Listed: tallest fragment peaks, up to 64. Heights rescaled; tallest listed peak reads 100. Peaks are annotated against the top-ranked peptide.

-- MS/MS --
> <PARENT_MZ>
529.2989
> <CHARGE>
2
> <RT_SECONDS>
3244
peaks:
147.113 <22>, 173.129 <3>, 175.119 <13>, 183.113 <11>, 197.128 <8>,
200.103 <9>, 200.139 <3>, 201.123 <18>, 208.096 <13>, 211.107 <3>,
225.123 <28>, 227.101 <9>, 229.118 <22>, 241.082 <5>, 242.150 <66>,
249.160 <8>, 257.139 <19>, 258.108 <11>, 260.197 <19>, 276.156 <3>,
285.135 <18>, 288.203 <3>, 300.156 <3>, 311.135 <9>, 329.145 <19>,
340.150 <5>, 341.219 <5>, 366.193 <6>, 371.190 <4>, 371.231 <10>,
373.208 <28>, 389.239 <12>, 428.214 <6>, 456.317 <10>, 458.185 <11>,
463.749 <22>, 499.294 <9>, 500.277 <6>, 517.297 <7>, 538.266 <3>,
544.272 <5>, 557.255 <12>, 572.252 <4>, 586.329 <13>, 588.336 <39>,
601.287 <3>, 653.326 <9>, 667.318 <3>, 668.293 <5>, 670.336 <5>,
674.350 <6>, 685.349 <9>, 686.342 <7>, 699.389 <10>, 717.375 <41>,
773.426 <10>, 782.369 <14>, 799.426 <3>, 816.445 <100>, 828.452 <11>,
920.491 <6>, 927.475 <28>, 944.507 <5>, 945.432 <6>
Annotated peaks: 147.113 y1; 200.103 int(AQ); 201.123 int(VE-CO); 211.107 int(VE-H2O); 225.123 b2-NH3; 229.118 int(VE); 242.150 b2; 258.108 int(QE); 260.197 y2; 300.156 int(VEA); 311.135 int(EAQ-H2O); 329.145 int(EAQ); 341.219 b3; 371.190 int(QEL); 371.231 y3-H2O; 389.239 y3; 428.214 int(QVEA); 458.185 int(EAQE); 463.749 y8-H2O 2+; 517.297 y4; 588.336 y5; 717.375 y6; 799.426 y7-NH3; 816.445 y7; 927.475 y8-NH3; 944.507 y8
Candidate: LQVEAQELK (secure, 99%)
Modified residues: none | Chemical formula: C46H80N12O16 | Mass error: +1.6 ppm | Intensity explained: 62% | From protein: Golgin B1 (Golgb1, G3V6A8) | Location: 1738-1746 | Observed mass: 1056.583 Da | Stretches of unproven order: none

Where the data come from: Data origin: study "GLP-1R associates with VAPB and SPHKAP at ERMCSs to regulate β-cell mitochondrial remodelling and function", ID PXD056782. This one is from Rattus norvegicus. The sample was digested using trypsin. These are HCD spectra acquired on Q Exactive.